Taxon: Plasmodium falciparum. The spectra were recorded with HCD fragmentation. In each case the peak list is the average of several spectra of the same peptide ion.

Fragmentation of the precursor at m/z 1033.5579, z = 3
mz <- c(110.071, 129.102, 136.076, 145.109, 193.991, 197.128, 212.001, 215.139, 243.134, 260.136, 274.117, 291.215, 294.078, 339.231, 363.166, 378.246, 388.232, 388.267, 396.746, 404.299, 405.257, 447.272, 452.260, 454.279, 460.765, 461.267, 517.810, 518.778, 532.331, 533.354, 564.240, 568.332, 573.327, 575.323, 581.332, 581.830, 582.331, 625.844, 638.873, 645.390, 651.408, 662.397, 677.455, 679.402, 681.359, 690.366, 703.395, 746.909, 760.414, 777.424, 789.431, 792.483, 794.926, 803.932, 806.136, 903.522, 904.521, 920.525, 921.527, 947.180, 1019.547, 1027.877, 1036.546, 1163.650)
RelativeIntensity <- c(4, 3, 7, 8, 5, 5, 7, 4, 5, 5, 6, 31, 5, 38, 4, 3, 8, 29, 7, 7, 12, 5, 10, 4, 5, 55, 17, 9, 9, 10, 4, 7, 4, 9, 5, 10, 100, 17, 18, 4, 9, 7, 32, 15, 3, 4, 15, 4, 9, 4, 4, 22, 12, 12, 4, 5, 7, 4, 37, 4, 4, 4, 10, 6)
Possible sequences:
  (itraq4)-DK(itraq4)FLEIEIENSIETLDEDK(itraq4)NK(itraq4)	confident, 99%
Mods: an iTRAQ 4-plex tag on the N-terminus, an iTRAQ 4-plex tag on K2, an iTRAQ 4-plex tag on K19 and an iTRAQ 4-plex tag on K21
Elemental formula: C125[13C]12H224N30[15N]4O46
Intensity explained: 80%
Bond coverage: 18 of 20
Stretches of unproven order: D16-D18
Identified fragments:
m/z 145.11: whole tag
m/z 197.13: int TL-H2O
m/z 215.14: int TL
m/z 243.13: int LE
m/z 260.14: b(1)
m/z 291.22: y(1)
m/z 339.23: y(3) 2+
m/z 388.23: y(2)-NH3
m/z 396.75: b(4) 2+
m/z 405.26: y(2)
m/z 452.26: b(5)-H2O 2+
m/z 461.27: b(5) 2+
m/z 517.81: b(6) 2+
m/z 518.78: y(6) 2+
m/z 532.33: b(2)
m/z 533.35: int K(itraq4)FL
m/z 573.33: b(7)-H2O 2+
m/z 575.32: y(7) 2+
m/z 582.33: b(7) 2+
m/z 625.84: y(8) 2+
m/z 638.87: b(8) 2+
m/z 651.41: a(3)
m/z 662.40: int K(itraq4)FLE
m/z 677.46: y(3)
m/z 679.40: b(3)
m/z 681.36: y(9)-H2O 2+
m/z 690.37: y(9) 2+
m/z 703.40: b(9) 2+
m/z 746.91: y(10) 2+
m/z 760.41: b(10) 2+
m/z 792.48: b(4)
m/z 794.93: b(11)-H2O 2+
m/z 803.93: b(11) 2+
m/z 903.52: b(5)-H2O
m/z 921.53: b(5)
m/z 947.18: y(20) 3+
m/z 1027.88: prec-NH3 3+
m/z 1036.55: y(6)
m/z 1163.65: b(7)